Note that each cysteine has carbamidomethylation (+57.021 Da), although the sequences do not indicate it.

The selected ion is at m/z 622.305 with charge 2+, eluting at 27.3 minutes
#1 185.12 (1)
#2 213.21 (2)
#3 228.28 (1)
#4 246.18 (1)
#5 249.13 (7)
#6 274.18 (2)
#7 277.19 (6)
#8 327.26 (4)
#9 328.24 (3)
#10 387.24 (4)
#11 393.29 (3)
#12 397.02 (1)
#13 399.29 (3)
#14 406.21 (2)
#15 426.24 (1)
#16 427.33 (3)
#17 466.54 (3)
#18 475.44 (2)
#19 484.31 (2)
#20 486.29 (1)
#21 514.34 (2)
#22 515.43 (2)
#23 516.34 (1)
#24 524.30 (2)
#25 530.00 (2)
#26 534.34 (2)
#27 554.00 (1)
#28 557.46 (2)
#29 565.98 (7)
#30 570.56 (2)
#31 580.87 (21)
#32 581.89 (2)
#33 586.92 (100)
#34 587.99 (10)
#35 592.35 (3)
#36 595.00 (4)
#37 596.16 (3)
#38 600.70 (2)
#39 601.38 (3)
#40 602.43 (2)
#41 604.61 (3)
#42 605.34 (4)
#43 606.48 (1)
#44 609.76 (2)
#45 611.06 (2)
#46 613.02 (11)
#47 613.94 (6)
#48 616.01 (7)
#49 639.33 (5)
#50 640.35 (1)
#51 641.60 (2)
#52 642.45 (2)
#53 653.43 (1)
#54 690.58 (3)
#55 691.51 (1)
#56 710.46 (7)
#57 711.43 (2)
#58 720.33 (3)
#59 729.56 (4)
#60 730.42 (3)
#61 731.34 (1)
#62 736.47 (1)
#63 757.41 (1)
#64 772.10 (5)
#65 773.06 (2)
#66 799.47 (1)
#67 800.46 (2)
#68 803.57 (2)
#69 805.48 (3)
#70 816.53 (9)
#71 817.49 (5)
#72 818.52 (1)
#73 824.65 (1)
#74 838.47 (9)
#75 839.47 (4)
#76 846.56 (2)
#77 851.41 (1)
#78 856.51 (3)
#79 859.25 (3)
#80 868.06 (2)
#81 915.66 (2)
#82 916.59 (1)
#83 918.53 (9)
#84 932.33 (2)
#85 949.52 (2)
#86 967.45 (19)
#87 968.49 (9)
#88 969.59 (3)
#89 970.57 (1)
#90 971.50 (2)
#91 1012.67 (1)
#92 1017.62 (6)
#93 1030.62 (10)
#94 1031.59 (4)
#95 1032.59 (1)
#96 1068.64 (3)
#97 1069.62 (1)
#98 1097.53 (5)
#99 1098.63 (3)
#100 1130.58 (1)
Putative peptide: LYEQADMFVK
Confidence in the match: 99%
Mods: none | Chemical formula: C57H86N12O17S | Calculated monoisotopic mass: 1242.5955 Da | Matched intensity: 22% | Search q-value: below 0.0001 | From protein: Protein translocase subunit SecA (secA, A0ABT5UN56) | Observed mass: 1242.595 Da
Annotation:
- 249.13: a2
- 277.19: b2
- 393.29: y3
- 406.21: b3
- 484.31: y8++
- 524.30: y4
- 534.34: b4
- 605.34: b5
- 606.48: b5 isotope
- 639.33: y5
- 640.35: y5 isotope
- 710.46: y6
- 711.43: y6 isotope
- 720.33: b6
- 838.47: y7
- 839.47: y7 isotope
- 967.45: y8
- 968.49: y8 isotope
- 1097.53: b9
- 1098.63: b9 isotope

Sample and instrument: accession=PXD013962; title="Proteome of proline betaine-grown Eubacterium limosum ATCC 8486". Source species: Eubacterium limosum. Sample details: strain: ATCC 8486; material: cells; medium: defined medium with 50 mM proline betaine; treatment: growth substrate proline betaine. The digesting enzyme was trypsin. The mass spectrometer used for acquisition was Orbitrap Fusion. Fragment tolerance: 0.5 m/z.